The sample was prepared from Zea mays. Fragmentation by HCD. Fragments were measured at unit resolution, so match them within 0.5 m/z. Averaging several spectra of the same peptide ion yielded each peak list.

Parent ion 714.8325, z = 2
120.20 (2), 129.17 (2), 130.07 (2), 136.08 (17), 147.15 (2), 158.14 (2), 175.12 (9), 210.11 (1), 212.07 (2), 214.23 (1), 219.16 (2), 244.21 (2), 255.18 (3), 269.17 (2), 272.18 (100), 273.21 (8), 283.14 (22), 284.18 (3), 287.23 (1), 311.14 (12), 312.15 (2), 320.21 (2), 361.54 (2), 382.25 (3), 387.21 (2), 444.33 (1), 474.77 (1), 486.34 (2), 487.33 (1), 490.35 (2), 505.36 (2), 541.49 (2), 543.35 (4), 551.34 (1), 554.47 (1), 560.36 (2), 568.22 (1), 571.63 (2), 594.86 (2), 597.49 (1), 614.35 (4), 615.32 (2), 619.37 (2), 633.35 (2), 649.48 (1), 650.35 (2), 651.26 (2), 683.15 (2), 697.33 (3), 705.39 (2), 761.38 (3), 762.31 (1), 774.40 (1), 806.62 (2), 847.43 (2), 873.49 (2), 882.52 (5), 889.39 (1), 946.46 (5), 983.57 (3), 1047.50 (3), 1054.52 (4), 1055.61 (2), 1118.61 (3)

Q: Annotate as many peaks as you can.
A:
175.12,y1
272.18,y2
543.35,y5
614.35,y6
761.38,y7
946.46,y9
1047.50,y10
1118.61,y11
311.14,b2
382.25,b3
255.18,y2-17
650.35,b6-18
283.14,a2
615.32,y6 iso1
762.31,y7 iso1

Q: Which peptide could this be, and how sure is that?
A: YFATGQM(+15.99)AGVDPR
Estimated confidence: near certain

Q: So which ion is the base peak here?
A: At m/z 272.18: y2, corresponding to the last 2 residues (PR), charge 1+.

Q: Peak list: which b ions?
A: b2 and b3.

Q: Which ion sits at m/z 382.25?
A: m/z 382.25 is due to b3, that is, the first 3 residues (YFA), charge 1+.